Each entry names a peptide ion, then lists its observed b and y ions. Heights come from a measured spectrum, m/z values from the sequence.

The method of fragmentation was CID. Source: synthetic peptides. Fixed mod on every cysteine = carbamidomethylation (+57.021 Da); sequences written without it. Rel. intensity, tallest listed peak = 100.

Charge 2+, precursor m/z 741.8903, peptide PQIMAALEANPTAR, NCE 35
```
226.119	22 [b2]
246.156	3 [y2]
339.203	37 [b3]
347.204	2 [y3]
436.235	1 [y8(2+)]
444.257	75 [y4]
470.243	22 [b4]
507.272	1 [y10(2+)]
541.280	29 [b5]
558.299	74 [y5]
572.793	1 [y11(2+)]
612.317	46 [b6]
629.335	81 [y12(2+)]
629.337	81 [y6]
693.364	4 [y13(2+)]
725.401	51 [b7]
758.379	100 [y7]
854.444	46 [b8]
871.463	84 [y8]
925.481	51 [b9]
942.500	87 [y9]
1013.537	75 [y10]
1039.524	43 [b10]
1136.577	3 [b11]
1144.578	70 [y11]
1237.625	3 [b12]
1257.662	60 [y12]
1308.662	7 [b13]
1385.721	1 [y13]
```

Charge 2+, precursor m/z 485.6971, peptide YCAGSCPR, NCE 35
```
175.119	1 [y1]
272.172	4 [y2]
324.101	43 [b2]
324.150	43 [y6(2+)]
395.138	13 [b3]
404.165	12 [y7(2+)]
432.202	4 [y3]
452.160	2 [b4]
519.234	5 [y4]
539.192	1 [b5]
576.256	32 [y5]
647.293	100 [y6]
699.223	2 [b6]
796.275	1 [b7]
807.324	3 [y7]
```

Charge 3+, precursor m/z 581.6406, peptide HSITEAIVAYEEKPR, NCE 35
```
175.119	4 [y1]
200.637	3 [y3(2+)]
220.119	1 [b4(2+)]
225.098	13 [b2]
265.158	6 [y4(2+)]
272.172	33 [y2]
284.640	2 [b5(2+)]
320.158	12 [b6(2+)]
329.680	3 [y5(2+)]
338.182	3 [b3]
376.701	19 [b7(2+)]
400.267	32 [y3]
411.211	34 [y6(2+)]
426.235	24 [b8(2+)]
439.230	4 [b4]
446.730	36 [y7(2+)]
461.753	10 [b9(2+)]
496.264	36 [y8(2+)]
529.309	42 [y4]
543.285	7 [b10(2+)]
552.806	7 [y9(2+)]
568.273	9 [b5]
588.325	6 [y10(2+)]
607.806	2 [b11(2+)]
639.310	48 [b6]
652.846	8 [y11(2+)]
658.352	51 [y5]
672.328	2 [b12(2+)]
703.370	32 [y12(2+)]
736.375	6 [b13(2+)]
752.394	75 [b7]
759.912	81 [y13(2+)]
784.901	2 [b14(2+)]
803.428	100 [y14(2+)]
821.415	70 [y6]
851.462	24 [b8]
892.452	63 [y7]
922.499	24 [b9]
991.521	21 [y8]
1085.563	4 [b10]
1104.605	2 [y9]
1175.642	1 [y10]
1214.605	3 [b11]
1304.684	1 [y11]
1343.648	3 [b12]
1405.732	1 [y12]
```

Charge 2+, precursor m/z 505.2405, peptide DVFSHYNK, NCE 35
```
147.113	12 [y1]
215.103	21 [b2]
261.156	10 [y2]
281.143	9 [y4(2+)]
324.659	5 [y5(2+)]
362.171	5 [b3]
375.166	6 [b6(2+)]
398.193	84 [y6(2+)]
424.219	25 [y3]
432.188	11 [b7(2+)]
447.727	100 [y7(2+)]
449.203	19 [b4]
561.278	18 [y4]
586.262	14 [b5]
648.310	45 [y5]
749.325	17 [b6]
795.378	69 [y6]
863.368	31 [b7]
894.447	1 [y7]
```

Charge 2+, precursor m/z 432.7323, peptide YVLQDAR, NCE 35
```
175.119	2 [y1]
245.124	1 [y4(2+)]
246.156	13 [y2]
263.139	41 [b2]
301.666	7 [y5(2+)]
351.201	1 [y6(2+)]
361.183	6 [y3]
376.223	7 [b3]
489.242	19 [y4]
504.282	3 [b4]
602.326	100 [y5]
619.309	10 [b5]
690.346	1 [b6]
701.394	2 [y6]
```

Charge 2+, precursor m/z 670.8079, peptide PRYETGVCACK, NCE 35
```
254.161	13 [b2]
307.143	39 [y2]
319.143	1 [y5(2+)]
347.654	1 [y6(2+)]
352.672	1 [b6(2+)]
378.181	21 [y3]
398.178	2 [y7(2+)]
402.206	2 [b7(2+)]
417.224	5 [b3]
482.221	10 [b8(2+)]
538.211	67 [y4]
544.231	1 [y9(2+)]
546.267	47 [b4]
597.755	7 [b10(2+)]
622.282	17 [y10(2+)]
637.280	9 [y5]
647.315	17 [b5]
694.301	20 [y6]
704.336	17 [b6]
795.349	41 [y7]
803.405	100 [b7]
924.391	7 [y8]
963.435	19 [b8]
1034.472	90 [b9]
1087.455	36 [y9]
1194.503	16 [b10]
1243.556	1 [y10]
```

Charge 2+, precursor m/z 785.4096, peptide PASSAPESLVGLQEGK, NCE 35
```
256.129	3 [b3]
333.177	2 [y3]
343.161	1 [b4]
414.198	10 [b5]
422.250	1 [y8(2+)]
461.235	5 [y4]
511.251	1 [b6]
574.320	3 [y5]
578.814	4 [y11(2+)]
614.333	2 [y12(2+)]
631.341	22 [y6]
640.294	2 [b7]
657.849	1 [y13(2+)]
701.365	2 [y14(2+)]
727.326	1 [b8]
730.409	10 [y7]
736.883	1 [y15(2+)]
840.410	3 [b9]
843.493	4 [y8]
930.525	7 [y9]
939.478	10 [b10]
996.500	1 [b11]
1059.568	2 [y10]
1109.584	4 [b12]
1156.621	100 [y11]
1227.658	8 [y12]
1237.642	2 [b13]
1314.690	4 [y13]
1366.685	3 [b14]
1401.722	6 [y14]
1423.706	1 [b15]
1472.759	1 [y15]
```

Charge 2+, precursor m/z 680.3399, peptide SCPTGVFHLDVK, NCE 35
```
246.181	14 [y2]
248.070	13 [b2]
345.123	1 [b3]
361.208	2 [y3]
429.248	1 [y7(2+)]
446.170	1 [b4]
457.758	1 [y8(2+)]
474.292	5 [y4]
503.192	1 [b5]
556.809	100 [y10(2+)]
557.753	8 [b10(2+)]
602.260	4 [b6]
607.287	3 [b11(2+)]
611.351	6 [y5]
636.824	2 [y11(2+)]
749.329	2 [b7]
758.420	17 [y6]
857.488	4 [y7]
886.388	3 [b8]
914.509	10 [y8]
999.472	4 [b9]
1015.557	5 [y9]
1112.610	73 [y10]
1114.499	35 [b10]
1213.567	7 [b11]
```

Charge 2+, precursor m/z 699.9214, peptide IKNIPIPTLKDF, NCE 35
```
242.186	7 [b2]
281.113	1 [y2]
340.229	1 [b6(2+)]
356.229	10 [b3]
409.208	9 [y3]
417.242	1 [y7(2+)]
439.279	1 [b8(2+)]
469.313	24 [b4]
495.821	1 [b9(2+)]
522.292	9 [y4]
522.310	9 [y9(2+)]
559.868	7 [b10(2+)]
566.366	7 [b5]
579.332	1 [y10(2+)]
617.382	35 [b11(2+)]
623.340	3 [y5]
643.379	28 [y11(2+)]
679.450	45 [b6]
720.393	69 [y6]
776.503	2 [b7]
833.477	4 [y7]
877.551	7 [b8]
930.529	100 [y8]
990.635	14 [b9]
1043.614	10 [y9]
1118.730	4 [b10]
1157.656	27 [y10]
1233.757	1 [b11]
1285.751	1 [y11]
```

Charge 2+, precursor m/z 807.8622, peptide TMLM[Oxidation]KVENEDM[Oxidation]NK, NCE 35
```
233.095	14 [b2]
261.156	10 [y2]
346.180	18 [b3]
383.655	1 [y6(2+)]
408.191	80 [y3]
425.214	8 [b7(2+)]
448.177	2 [y7(2+)]
482.236	7 [b8(2+)]
493.215	32 [b4]
523.218	36 [y4]
604.270	13 [b10(2+)]
621.310	26 [b5]
635.276	44 [y10(2+)]
652.261	56 [y5]
677.788	18 [b11(2+)]
691.818	78 [y11(2+)]
720.378	73 [b6]
734.809	33 [b12(2+)]
757.338	22 [y12(2+)]
766.304	100 [y6]
849.421	49 [b7]
895.346	96 [y7]
963.464	33 [b8]
994.415	97 [y8]
1092.506	24 [b9]
1122.510	66 [y9]
1207.533	64 [b10]
1269.545	21 [y10]
1354.569	11 [b11]
1382.629	6 [y11]
1468.612	11 [b12]
```

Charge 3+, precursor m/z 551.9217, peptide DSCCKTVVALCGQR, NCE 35
```
175.119	8 [y1]
180.603	1 [y3(2+)]
203.066	1 [b2]
260.618	4 [y4(2+)]
303.178	4 [y2]
317.160	9 [y5(2+)]
326.115	1 [b5(2+)]
360.199	27 [y3]
363.097	1 [b3]
402.213	13 [y7(2+)]
426.173	8 [b7(2+)]
451.747	5 [y8(2+)]
502.271	20 [y9(2+)]
511.226	57 [b9(2+)]
520.230	75 [y4]
566.319	3 [y10(2+)]
567.768	29 [b10(2+)]
633.314	38 [y5]
646.334	7 [y11(2+)]
647.783	42 [b11(2+)]
651.223	6 [b5]
676.294	7 [b12(2+)]
704.351	100 [y6]
726.349	9 [y12(2+)]
740.323	16 [b13(2+)]
752.270	3 [b6]
769.865	1 [y13(2+)]
803.419	11 [y7]
851.339	14 [b7]
902.488	1 [y8]
950.407	7 [b8]
1003.535	1 [y9]
1021.444	8 [b9]
1131.630	1 [y10]
1134.528	2 [b10]
```

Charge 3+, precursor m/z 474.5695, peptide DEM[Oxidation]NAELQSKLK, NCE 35
```
147.113	8 [y1]
238.166	1 [y4(2+)]
245.077	13 [b2]
260.197	9 [y2]
302.195	6 [y5(2+)]
358.737	28 [y6(2+)]
392.112	8 [b3]
423.258	13 [y7(2+)]
458.777	29 [y8(2+)]
475.324	1 [y4]
506.155	2 [b4]
515.798	32 [y9(2+)]
577.192	12 [b5]
581.756	7 [b10(2+)]
589.316	100 [y10(2+)]
603.382	14 [y5]
638.298	13 [b11(2+)]
653.837	24 [y11(2+)]
706.235	11 [b6]
716.466	5 [y6]
819.319	5 [b7]
845.509	2 [y7]
916.546	1 [y8]
947.378	1 [b8]
1034.410	1 [b9]
1162.505	1 [b10]
1177.625	1 [y10]
```